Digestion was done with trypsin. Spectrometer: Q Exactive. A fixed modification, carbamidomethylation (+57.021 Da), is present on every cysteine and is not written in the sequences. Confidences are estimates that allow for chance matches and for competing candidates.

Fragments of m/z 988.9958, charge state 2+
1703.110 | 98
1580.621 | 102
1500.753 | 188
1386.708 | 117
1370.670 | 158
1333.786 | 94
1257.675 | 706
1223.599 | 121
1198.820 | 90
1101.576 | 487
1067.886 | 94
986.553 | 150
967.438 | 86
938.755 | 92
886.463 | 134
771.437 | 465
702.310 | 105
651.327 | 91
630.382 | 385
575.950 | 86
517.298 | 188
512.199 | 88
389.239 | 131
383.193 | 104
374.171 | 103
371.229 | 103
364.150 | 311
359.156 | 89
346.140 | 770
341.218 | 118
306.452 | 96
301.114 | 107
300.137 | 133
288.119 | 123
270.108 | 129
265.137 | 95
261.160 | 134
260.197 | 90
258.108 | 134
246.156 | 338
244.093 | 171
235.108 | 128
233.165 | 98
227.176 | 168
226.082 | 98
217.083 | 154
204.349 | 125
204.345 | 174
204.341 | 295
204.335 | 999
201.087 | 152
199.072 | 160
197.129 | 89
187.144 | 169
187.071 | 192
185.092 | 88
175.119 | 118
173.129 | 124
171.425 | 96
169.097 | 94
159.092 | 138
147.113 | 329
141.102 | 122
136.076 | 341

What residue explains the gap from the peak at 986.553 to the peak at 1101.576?
The gap comes to 115.023. The residue that fits is aspartate (D), residue mass 115.027.

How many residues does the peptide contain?
A total of 17 residues.

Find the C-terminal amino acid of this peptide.
Lysine, written K.

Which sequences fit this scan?
ESFLNEGVDEQVLQELK
Certainty: secure, 99%

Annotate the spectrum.
y1 = 147.113 | y2 = 260.197 | y3 = 389.239 | y4 = 517.298 | y5 = 630.382 | y8 = 986.553 | y9 = 1101.576 | y11 = 1257.675 | y12 = 1386.708 | y13 = 1500.753 | b2 = 217.083 | b3 = 364.150 | y3-18 = 371.229 | b2-18 = 199.072 | b3-18 = 346.140 | b6-18 = 702.310 | int(NEG) = 301.114 | int(QVL) = 341.218

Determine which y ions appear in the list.
y1, y2, y3, y4, y5, y8, y9, y11, y12 and y13.

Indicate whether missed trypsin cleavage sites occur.
Count: 0.

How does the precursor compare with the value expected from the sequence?
The error is +1.6 ppm relative to the theoretical m/z of 988.9942.

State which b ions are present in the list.
b2 and b3.